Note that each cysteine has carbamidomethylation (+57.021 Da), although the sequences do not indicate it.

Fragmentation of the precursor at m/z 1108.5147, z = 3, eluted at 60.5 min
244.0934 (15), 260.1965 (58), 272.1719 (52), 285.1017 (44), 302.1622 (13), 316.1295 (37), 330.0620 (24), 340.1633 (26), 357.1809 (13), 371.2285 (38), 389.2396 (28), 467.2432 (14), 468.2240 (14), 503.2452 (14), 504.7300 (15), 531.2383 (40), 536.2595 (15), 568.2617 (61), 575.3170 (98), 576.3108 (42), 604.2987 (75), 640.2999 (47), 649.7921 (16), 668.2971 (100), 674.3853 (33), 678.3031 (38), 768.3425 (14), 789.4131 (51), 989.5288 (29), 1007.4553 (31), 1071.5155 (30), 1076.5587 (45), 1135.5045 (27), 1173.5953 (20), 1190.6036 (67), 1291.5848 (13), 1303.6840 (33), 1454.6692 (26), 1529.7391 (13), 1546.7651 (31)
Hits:
1. HM[Oxidation]VFHPNQQYGYCVNELNSSIDVWELK, 99%
PTMs: oxidation on M2; Chemical formula: C148H215N39O45S2; Calculated monoisotopic mass: 3322.5176 Da; Source protein: 6-phosphogluconolactonase (pgl, A6T6J6); Organism: Klebsiella pneumoniae; Observed mass: 3322.522 Da; Residues the ladder does not order: H1-M2, V3-F4, P6-Q8, Y12-V14, N15-E16, S20-I21, L26-K27
Peak labels:
668.2971 → b5
575.3170 → y4
604.2987 → b5-CH4SO
1190.6036 → y10
568.2617 → b9++
260.1965 → y2
789.4131 → y6
640.2999 → a5
1076.5587 → y9
285.1017 → b2
531.2383 → b4
678.3031 → b11++
371.2285 → y3-H2O
316.1295 → internal-WE
674.3853 → y5
1303.6840 → y11
1546.7651 → y13
1007.4553 → b8
1071.5155 → b9-CH4SO
989.5288 → y8
389.2396 → y3
1135.5045 → b9
340.1633 → internal-PNQ
649.7921 → b10++
244.0934 → internal-NE
503.2452 → a4
467.2432 → b4-CH4SO
1529.7391 → y13-NH3

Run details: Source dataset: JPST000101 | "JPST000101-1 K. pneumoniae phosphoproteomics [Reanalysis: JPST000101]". Sampled organism(s): Klebsiella pneumoniae. Sample conditions: extract: phosphopeptide enrichment. The proteins were cleaved with trypsin. The peptides were measured on TripleTOF 5600.